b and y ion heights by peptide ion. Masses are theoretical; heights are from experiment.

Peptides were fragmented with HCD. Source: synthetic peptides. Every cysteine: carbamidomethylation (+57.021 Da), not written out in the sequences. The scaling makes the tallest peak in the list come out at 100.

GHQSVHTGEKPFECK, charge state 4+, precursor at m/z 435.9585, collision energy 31
147.113 19 y1
195.088 100 b2
307.143 42 y2
323.146 17 b3
323.656 24 b6++
340.657 85 y5++
374.180 13 b7++
404.705 8 y6++
410.178 10 b4
411.529 23 y10+++
435.883 26 b12+++
467.212 20 b9++
497.737 29 y8++
509.247 21 b5
516.249 9 y13+++
531.260 10 b10++
532.240 17 b14+++
548.261 56 y9++
583.254 37 y4
616.790 15 y10++
680.307 66 y5
808.402 6 y6
937.445 6 y7

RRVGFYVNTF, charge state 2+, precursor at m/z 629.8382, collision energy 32
166.086 26 y1
267.134 54 y2
308.688 8 b5++
313.210 7 b2
381.177 7 y3
390.219 31 b6++
439.753 28 b7++
496.775 100 b8++
547.299 34 b9++
616.368 5 b5
779.431 14 b6
878.500 15 b7
992.542 14 b8
1102.568 11 y9

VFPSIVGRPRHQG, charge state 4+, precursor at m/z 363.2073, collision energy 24
247.144 8 b2
401.895 100 y11+++
404.220 8 y7++
450.918 3 y12+++
453.754 18 y8++
510.297 25 y9++
553.812 97 y10++
594.311 3 y5
602.339 10 y11++

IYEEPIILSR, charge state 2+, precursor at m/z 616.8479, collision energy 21
175.119 1 y1
262.151 9 y2
277.155 82 b2
301.205 1 y5++
349.732 7 y6++
375.235 13 y3
406.197 29 b3
414.253 2 y7++
478.774 7 y8++
488.319 6 y4
535.240 43 b4
560.306 21 y9++
601.403 3 y5
632.293 1 b5
698.456 100 y6
745.377 3 b6
827.499 35 y7
858.461 4 b7
956.541 100 y8
971.545 3 b8
1058.577 1 b9
1119.604 13 y9

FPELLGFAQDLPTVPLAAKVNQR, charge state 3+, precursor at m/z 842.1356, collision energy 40
175.119 40 y1
245.128 22 b2
303.178 6 y2
374.171 21 b3
393.733 6 y7++
417.220 10 y3
487.255 13 b4
498.801 30 y9++
516.289 14 y4
600.339 13 b5
644.384 8 y5
657.361 11 b6
715.421 17 y6
786.458 30 y7
804.429 13 b7
899.542 12 y8
996.595 100 y9
1095.663 7 y10
1118.552 14 b10
1196.711 7 y11
1231.636 7 b11
1293.764 31 y12

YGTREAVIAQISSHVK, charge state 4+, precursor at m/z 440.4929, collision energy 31
147.113 30 y1
221.092 4 b2
235.640 3 y4++
246.181 10 y2
279.156 10 y5++
335.698 6 y6++
339.664 6 b6++
383.240 13 y3
389.198 9 b7++
399.727 7 y7++
435.246 6 y8++
445.740 8 b8++
470.272 22 y4
481.259 6 b9++
491.788 4 y9++
532.634 6 y15+++
557.304 100 y5
670.388 60 y6
678.321 24 b6
777.389 59 b7
798.447 25 y7
869.484 18 y8
890.473 20 b8
961.510 12 b9

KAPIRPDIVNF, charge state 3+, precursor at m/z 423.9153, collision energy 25
166.086 66 y1
200.139 8 b2
280.129 7 y2
389.732 47 b7++
446.274 100 b8++
495.808 36 b9++
552.830 29 b10++
778.457 2 b7
891.541 7 b8
990.609 4 b9

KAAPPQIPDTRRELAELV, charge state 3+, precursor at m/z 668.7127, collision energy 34
118.086 2 y1
200.139 5 b2
231.170 3 y2
271.176 10 b3
368.229 1 b4
543.817 61 y9++
593.341 1 b6
649.857 6 y11++
706.399 6 y12++
770.428 5 y13++
818.954 52 y14++
829.478 2 y7
867.481 100 y15++
887.484 1 b16++
902.999 56 y16++
918.504 4 b9
938.518 58 y17++
944.026 5 b17++
1086.627 5 y9
1298.706 1 y11

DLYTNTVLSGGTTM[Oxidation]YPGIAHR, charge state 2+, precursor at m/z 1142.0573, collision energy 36
175.119 67 y1
229.118 46 b2
383.215 50 y3
392.182 25 b3
553.320 22 y5
650.373 100 y6
708.320 19 b6
813.437 32 y7
1276.610 25 y12
1363.642 59 y13
1476.726 29 y14

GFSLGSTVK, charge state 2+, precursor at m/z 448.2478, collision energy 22
147.113 4 y1
205.097 37 b2
246.181 1 y2
292.129 17 b3
302.687 1 y6++
346.203 7 y7++
347.229 1 y3
405.213 2 b4
419.737 3 y8++
434.261 4 y4
462.235 1 b5
491.282 53 y5
549.267 1 b6
604.366 22 y6
691.398 100 y7
749.383 1 b8